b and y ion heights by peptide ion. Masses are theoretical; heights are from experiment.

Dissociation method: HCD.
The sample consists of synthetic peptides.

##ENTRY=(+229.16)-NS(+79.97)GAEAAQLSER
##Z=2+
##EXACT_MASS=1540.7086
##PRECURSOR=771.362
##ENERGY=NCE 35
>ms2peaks
175.119;999 y(1), 304.162;130 y(2), 344.213;789 b(1),
391.194;210 y(3), 504.278;170 y(4), 511.211;210 b(2),
568.233;20 b(3), 632.336;130 y(5), 639.270;170 b(4),
703.373;200 y(6), 768.313;270 b(5), 774.410;579 y(7),
839.350;170 b(6), 903.453;200 y(8), 910.387;150 b(7),
974.490;90 y(9), 1031.512;859 y(10), 1038.445;120 b(8),
1151.530;40 b(9), 1367.604;40 b(11)

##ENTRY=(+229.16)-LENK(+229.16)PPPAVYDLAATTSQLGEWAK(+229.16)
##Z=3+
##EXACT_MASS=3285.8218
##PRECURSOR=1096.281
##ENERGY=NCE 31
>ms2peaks
376.276;263 y(1), 447.313;210 y(2), 472.297;158 b(2),
520.829;105 b(5)^2, 633.392;315 y(3), 653.400;158 b(8)^2,
702.934;263 b(9)^2, 762.435;105 y(4), 784.466;158 b(10)^2,
819.456;736 y(5), 841.980;999 b(11)^2, 898.522;736 b(12)^2,
932.540;421 y(6), 934.040;999 b(13)^2, 943.598;315 b(4),
969.559;789 b(14)^2, 1020.083;368 b(15)^2, 1060.599;315 y(7),
1070.606;53 b(16)^2, 1114.122;105 b(17)^2, 1147.631;421 y(8),
1172.623;105 y(20)^2, 1178.152;158 b(18)^2, 1234.694;210 b(19)^2,
1248.679;315 y(9), 1263.204;53 b(20)^2, 1327.726;105 b(21)^2,
1349.726;315 y(10), 1404.861;53 b(9), 1420.763;263 y(11),
1491.800;105 y(12)

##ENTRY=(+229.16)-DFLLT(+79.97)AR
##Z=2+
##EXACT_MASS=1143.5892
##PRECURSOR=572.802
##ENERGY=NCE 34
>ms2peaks
175.119;999 y(1), 246.156;779 y(2), 345.197;400 b(1),
492.266;180 b(2), 605.350;370 b(3), 718.434;190 b(4)

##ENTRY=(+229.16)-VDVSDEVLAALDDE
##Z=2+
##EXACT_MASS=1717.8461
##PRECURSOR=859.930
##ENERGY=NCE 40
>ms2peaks
148.060;100 y(1), 263.087;120 y(2), 329.239;70 b(1),
378.114;30 y(3), 444.266;240 b(2), 491.198;10 y(4),
543.334;130 b(3), 630.366;120 b(4), 745.393;460 b(5),
874.436;999 b(6), 973.504;649 b(7), 1086.588;110 b(8),
1157.625;50 b(9), 1228.662;10 b(10)

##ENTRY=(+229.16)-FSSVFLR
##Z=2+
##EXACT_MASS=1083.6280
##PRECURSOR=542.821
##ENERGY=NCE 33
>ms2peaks
175.119;999 y(1), 288.203;50 y(2), 377.239;180 b(1),
435.271;40 y(3), 464.271;80 b(2), 551.303;220 b(3),
621.372;70 y(5), 650.371;659 b(4), 708.404;230 y(6),
797.440;769 b(5), 910.524;240 b(6)

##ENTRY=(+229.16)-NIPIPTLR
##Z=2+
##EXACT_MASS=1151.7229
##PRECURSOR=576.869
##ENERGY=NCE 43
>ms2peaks
175.119;559 y(1), 288.203;70 y(2), 344.213;999 b(1),
389.251;20 y(3), 457.297;829 b(2), 486.303;180 y(4),
554.350;130 b(3), 599.388;30 y(5), 667.434;310 b(4),
696.440;370 y(6), 809.524;80 y(7), 865.534;30 b(6)

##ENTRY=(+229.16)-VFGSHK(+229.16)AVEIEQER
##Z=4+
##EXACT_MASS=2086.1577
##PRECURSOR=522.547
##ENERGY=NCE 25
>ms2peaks
175.119;133 y(1), 372.231;666 b(6)^3, 379.213;200 b(5)^2,
395.910;999 b(7)^3, 428.932;733 b(8)^3, 432.220;133 y(3),
471.947;599 b(9)^3, 509.641;133 b(10)^3, 552.656;67 b(11)^3,
561.263;200 y(4), 620.361;133 b(4), 665.880;266 y(9)^2,
674.347;266 y(5), 707.416;133 b(9)^2, 803.389;533 y(6),
902.458;200 y(7), 973.495;200 y(8)

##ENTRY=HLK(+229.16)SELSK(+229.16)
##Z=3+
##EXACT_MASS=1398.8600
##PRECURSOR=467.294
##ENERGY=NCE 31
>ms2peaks
251.150;300 b(2), 304.708;190 b(3)^2, 348.224;70 b(4)^2,
376.276;430 y(1), 412.745;350 b(5)^2, 463.308;519 y(2),
469.287;170 b(6)^2, 512.803;40 b(7)^2, 575.366;999 y(6)^2,
576.392;390 y(3), 631.908;599 y(7)^2, 705.434;80 y(4),
792.466;210 y(5)

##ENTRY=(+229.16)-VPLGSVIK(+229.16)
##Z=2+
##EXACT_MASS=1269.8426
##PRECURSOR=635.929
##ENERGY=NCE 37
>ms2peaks
329.239;839 b(1), 376.276;310 y(1), 471.813;50 y(7)^2,
489.360;230 y(2), 539.375;50 b(3), 588.428;70 y(3),
596.397;30 b(4), 675.460;80 y(4), 683.429;50 b(5),
732.482;250 y(5), 782.497;50 b(6), 845.566;90 y(6),
895.581;30 b(7), 942.619;999 y(7)